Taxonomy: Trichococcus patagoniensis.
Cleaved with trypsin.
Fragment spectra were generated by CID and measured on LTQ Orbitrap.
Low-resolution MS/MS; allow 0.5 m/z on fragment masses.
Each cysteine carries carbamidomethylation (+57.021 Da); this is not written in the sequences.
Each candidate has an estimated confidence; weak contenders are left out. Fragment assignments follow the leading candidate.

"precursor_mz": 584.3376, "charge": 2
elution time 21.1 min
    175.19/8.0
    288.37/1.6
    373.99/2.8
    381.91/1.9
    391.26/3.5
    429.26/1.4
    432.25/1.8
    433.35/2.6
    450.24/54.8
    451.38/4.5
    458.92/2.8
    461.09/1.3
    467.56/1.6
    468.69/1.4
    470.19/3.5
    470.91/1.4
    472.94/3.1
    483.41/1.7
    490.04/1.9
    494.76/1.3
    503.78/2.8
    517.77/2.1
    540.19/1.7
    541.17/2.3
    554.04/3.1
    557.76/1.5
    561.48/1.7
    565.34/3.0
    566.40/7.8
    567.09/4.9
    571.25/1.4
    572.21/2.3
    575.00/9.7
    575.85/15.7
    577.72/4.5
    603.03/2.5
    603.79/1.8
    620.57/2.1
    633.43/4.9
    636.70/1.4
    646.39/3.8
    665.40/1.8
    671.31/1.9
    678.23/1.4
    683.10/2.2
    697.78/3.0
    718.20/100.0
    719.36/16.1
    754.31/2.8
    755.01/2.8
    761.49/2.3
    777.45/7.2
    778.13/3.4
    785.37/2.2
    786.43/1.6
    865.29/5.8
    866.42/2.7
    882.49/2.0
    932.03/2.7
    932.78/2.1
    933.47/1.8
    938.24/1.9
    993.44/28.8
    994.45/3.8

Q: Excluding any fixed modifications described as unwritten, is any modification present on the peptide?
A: No reportable modification.

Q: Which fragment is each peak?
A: y(1) +R (175.19) | y(3) +FK (450.24) | y(4) +D (565.34) | y(6) +VI (777.45) | b(3) +AYR (391.26) | b(6) +VID (718.20) | b(7) +F (865.29) | b(8) +K (993.44) | parent-H2O++ (575.00) | y(3) isotope (451.38) | b(6) isotope (719.36) | b(7) isotope (866.42) | b(8) isotope (994.45)

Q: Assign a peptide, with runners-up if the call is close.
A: AYRVIDFKR
Assignment confidence: almost certain
Next best: none

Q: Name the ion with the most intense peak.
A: The m/z 718.20 peak is b(6), meaning the first 6 residues (AYRVID), charge 1+.

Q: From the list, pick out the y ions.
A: y1, y3, y4 and y6.

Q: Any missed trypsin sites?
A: The enzyme failed to cut after R3 and K8, giving a count of 2.

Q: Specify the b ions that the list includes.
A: b3, b6, b7 and b8.